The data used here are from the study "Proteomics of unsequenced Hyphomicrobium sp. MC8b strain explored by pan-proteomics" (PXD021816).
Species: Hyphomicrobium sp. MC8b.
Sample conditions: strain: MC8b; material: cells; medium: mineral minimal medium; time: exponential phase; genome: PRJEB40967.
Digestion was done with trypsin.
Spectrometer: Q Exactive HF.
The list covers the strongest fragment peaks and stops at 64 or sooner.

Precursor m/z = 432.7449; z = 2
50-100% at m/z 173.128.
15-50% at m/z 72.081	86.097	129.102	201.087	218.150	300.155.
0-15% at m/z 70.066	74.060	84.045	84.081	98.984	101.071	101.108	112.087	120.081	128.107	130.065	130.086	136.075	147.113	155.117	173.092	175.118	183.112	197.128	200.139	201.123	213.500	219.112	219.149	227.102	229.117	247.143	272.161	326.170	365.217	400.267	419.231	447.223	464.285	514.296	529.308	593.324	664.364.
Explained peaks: {"72.081": "imm V", "74.060": "a1+", "84.045": "imm E-H2O", "84.081": "imm K-NH3", "101.108": "imm K", "120.081": "imm F", "129.102": "y1-H2O+", "130.086": "y1-NH3+", "147.113": "y1+", "173.092": "internal AE-CO", "173.128": "a2+", "183.112": "b2-H2O+", "200.139": "y2-H2O+", "201.087": "internal AE", "201.123": "b2+", "218.150": "y2+", "219.112": "internal FA", "219.149": "internal VF-CO", "229.117": "internal EV", "247.143": "internal VF", "272.161": "b3+", "300.155": "internal VAE", "365.217": "y3+", "447.223": "internal AEVF", "464.285": "y4+", "593.324": "y5+", "664.364": "y6+"}
Likeliest peptide: TVAEVFAK (confidence 99%)
Precursor error: -0.0 ppm
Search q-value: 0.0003
Neutral mass: 863.475 Da
Order not shown by the fragments: T1-V2